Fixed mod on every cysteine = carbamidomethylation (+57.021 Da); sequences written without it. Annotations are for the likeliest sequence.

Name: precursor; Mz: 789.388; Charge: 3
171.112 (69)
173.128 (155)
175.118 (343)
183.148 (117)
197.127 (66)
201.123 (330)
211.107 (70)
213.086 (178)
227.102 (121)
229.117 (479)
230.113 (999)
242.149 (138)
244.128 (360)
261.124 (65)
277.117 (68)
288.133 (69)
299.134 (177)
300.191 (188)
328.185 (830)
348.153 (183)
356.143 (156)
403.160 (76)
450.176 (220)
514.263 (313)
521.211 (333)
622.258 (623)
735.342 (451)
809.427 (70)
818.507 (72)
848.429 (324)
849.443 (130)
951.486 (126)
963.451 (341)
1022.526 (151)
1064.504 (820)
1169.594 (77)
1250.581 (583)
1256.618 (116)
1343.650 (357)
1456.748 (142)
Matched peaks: y1 (175.118) | y7 (951.486) | y8 (1022.526) | y9 (1169.594) | y10 (1256.618) | y11 (1343.650) | y12 (1456.748) | b3 (230.113) | b4-H2O (299.134) | internal-FEA (348.153)
Peptide call: SAASVFEAFLSSFANYEELKR
Confidence: strong, 90%
PTMs: none
Calculated mass: 2365.1590 Da
Bonds covered: 8 of 20
From protein: Uncharacterized protein (PTTT1_LOCUS8178, A0A8J9X3R9)
Organism: Phaeodactylum tricornutum
Neutral mass: 2365.142 Da
Order not fixed by the main ion series: S1-A3, S4-F9, N15-K20

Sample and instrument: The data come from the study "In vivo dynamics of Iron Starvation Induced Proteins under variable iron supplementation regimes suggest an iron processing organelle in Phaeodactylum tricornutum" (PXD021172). The sample material stems from Phaeodactylum tricornutum. Recorded for this sample: material: cells. The enzyme used for digestion was trypsin. The instrument in this experiment was Q Exactive Plus.